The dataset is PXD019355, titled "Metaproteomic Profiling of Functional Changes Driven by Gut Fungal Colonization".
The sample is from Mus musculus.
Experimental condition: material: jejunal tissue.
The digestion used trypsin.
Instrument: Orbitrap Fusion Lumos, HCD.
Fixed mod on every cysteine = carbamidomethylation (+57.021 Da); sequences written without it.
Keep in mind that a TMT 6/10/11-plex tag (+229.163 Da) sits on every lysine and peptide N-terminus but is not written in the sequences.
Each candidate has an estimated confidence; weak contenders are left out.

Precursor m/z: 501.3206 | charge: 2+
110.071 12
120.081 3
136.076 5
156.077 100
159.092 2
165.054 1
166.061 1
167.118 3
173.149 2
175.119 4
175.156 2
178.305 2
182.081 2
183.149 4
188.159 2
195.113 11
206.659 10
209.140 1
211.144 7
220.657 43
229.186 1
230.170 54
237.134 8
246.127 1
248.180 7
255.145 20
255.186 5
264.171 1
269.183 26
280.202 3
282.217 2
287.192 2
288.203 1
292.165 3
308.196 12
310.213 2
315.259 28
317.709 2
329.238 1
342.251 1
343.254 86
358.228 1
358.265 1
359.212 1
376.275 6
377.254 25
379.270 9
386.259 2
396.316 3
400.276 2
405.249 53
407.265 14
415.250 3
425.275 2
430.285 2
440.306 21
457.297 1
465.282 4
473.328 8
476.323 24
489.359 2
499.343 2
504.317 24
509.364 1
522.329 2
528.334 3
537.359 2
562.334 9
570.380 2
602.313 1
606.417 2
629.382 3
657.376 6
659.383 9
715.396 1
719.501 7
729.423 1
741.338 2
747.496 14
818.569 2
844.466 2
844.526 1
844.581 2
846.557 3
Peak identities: 110.071 (imm(H)) | 156.077 (y(1)+) | 167.118 (int(PP-CO)) | 183.149 (int(PL-CO)) | 195.113 (int(PP)) | 211.144 (int(PL)) | 230.170 (whole tag) | 237.134 (y(2)-H2O+) | 255.145 (y(2)+) | 292.165 (int(PPP)) | 308.196 (int(PPL)) | 310.213 (int(PLV)) | 315.259 (a(1)+) | 343.254 (b(1)+) | 405.249 (int(PPPL)) | 407.265 (int(PPLV)) | 440.306 (b(2)+) | 465.282 (y(4)+) | 504.317 (int(PPPLV)) | 509.364 (a(3)+) | 537.359 (b(3)+) | 562.334 (y(5)+) | 659.383 (y(6)+) | 719.501 (a(5)+) | 747.496 (b(5)+) | 818.569 (a(6)+) | 846.557 (b(6)+)
Suggested sequence: IPPPLVH - 0.90
Modifications: only the fixed ones
Calculated monoisotopic mass: 1000.6272 Da
Intensity explained: 67%
Backbone bonds with an ion: 5 of 6
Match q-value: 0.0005
Protein: Creatine kinase U-type, mitochondrial (Ckmt1, P30275)
Residues: 409-415
Precursor neutral mass: 1000.627 Da
Peptide ends: one end was not made by the enzyme
Order not shown by the fragments: P4-L5